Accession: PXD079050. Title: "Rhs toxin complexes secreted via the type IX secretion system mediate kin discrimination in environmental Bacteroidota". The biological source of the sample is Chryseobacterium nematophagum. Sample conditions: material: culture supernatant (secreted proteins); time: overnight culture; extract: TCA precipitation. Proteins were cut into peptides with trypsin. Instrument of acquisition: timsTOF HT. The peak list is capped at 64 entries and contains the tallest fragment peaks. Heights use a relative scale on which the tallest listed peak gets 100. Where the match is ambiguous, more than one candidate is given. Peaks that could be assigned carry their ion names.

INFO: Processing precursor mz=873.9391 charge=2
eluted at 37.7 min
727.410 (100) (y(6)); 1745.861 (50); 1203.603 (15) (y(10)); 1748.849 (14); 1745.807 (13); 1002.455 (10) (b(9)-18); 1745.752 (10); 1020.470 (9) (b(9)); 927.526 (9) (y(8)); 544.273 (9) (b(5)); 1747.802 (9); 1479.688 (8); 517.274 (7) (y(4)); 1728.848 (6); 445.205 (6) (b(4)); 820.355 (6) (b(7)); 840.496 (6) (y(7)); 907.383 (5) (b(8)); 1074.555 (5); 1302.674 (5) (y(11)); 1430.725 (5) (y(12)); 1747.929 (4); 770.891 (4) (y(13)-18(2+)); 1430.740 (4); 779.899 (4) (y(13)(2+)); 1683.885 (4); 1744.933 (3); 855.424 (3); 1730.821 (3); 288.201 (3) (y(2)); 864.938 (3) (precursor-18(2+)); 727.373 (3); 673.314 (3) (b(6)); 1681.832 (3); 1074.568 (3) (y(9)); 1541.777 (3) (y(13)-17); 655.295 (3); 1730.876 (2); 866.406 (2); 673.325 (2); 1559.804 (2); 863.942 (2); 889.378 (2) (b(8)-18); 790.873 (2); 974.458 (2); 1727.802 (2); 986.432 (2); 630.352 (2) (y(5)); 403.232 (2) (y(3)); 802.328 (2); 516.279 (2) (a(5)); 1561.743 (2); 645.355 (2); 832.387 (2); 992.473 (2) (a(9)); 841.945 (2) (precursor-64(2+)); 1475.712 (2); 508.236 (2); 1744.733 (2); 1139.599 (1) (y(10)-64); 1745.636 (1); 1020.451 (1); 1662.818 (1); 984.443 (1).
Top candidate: TSQQVEM[Oxidation]SIPINDLR [0.99]
PTMs: oxidation on M7
Formula: C72H123N21O27S
Calculated monoisotopic mass: 1745.8618 Da
Precursor mass error: +1.1 ppm
Backbone bonds with an ion: 12 of 14
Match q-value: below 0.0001
Order taken from the database: T1-S2, L14-R15